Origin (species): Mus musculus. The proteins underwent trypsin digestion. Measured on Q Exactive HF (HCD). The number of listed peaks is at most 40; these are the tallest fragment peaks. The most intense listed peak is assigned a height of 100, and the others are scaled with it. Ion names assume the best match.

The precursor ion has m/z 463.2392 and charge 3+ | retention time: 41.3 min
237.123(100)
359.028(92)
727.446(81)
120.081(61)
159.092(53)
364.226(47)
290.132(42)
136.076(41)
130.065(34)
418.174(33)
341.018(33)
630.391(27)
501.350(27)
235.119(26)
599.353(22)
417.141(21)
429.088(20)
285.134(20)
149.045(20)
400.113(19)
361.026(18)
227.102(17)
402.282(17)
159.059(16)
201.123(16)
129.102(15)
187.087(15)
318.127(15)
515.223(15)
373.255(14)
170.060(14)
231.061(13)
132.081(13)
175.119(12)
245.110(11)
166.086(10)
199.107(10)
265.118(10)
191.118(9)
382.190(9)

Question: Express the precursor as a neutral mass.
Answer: The neutral mass is 1386.696 Da, from (m/z − 1.00728) × 3.

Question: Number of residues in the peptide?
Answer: The peptide has 11 residues.

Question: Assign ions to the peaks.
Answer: 129.102 (y1-H2O), 159.092 (imm W), 290.132 (a2), 318.127 (b2), 364.226 (y6 2+), 402.282 (y3), 417.141 (int WDD), 501.350 (y4), 630.391 (y5), 727.446 (y6)

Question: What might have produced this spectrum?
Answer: MWDDLPEVVRK (secure, 99%)

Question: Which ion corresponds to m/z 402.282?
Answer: m/z 402.282 corresponds to y3, i.e. the last 3 residues (VRK), charge 1+.

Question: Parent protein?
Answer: D-beta-hydroxybutyrate dehydrogenase, mitochondrial (Bdh1, Q80XN0), residues 260 to 270.